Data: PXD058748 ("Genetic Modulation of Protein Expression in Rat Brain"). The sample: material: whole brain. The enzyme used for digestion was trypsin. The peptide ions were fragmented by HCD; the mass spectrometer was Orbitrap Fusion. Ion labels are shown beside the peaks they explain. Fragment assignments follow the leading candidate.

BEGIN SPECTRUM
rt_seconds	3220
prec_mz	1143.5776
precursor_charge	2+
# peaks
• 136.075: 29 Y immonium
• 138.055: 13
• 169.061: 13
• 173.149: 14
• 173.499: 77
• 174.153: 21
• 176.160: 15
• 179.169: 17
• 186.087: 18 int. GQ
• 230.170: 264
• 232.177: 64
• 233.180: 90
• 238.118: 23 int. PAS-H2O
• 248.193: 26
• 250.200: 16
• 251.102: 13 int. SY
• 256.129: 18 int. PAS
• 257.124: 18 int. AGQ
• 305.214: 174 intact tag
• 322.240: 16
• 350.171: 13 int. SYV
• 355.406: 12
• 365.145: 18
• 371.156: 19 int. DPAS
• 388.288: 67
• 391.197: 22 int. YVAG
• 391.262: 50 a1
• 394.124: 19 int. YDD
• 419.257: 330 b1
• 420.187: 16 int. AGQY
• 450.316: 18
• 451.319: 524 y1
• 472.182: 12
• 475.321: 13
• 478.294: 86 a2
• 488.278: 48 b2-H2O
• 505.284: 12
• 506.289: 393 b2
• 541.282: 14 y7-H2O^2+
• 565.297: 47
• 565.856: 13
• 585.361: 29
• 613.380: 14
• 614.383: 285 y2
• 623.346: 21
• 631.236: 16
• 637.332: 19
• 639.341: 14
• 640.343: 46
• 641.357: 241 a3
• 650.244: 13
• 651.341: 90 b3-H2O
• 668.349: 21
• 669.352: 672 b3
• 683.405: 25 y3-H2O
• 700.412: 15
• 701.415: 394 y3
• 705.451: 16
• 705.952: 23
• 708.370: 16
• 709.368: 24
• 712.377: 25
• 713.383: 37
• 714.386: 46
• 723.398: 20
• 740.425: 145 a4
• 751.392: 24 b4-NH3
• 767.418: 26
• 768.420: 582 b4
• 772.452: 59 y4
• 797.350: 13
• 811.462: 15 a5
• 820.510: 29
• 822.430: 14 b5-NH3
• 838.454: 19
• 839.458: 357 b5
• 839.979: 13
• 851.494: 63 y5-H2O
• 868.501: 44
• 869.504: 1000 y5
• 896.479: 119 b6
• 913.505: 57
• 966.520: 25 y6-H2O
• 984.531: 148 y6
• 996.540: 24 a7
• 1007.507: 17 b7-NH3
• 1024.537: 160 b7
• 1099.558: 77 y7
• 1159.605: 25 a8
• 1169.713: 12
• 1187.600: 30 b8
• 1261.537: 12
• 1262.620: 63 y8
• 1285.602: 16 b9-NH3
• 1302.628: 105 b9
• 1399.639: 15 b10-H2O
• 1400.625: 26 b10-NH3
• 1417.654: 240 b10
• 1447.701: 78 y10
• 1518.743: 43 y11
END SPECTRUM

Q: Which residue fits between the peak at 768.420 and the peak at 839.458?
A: The difference is 71.038, which corresponds to alanine (A), residue mass 71.037.

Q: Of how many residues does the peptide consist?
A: 15 residues long.

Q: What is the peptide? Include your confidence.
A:
* (tmtpro)-NSYVAGQYDDPASYK(tmtpro): 0.99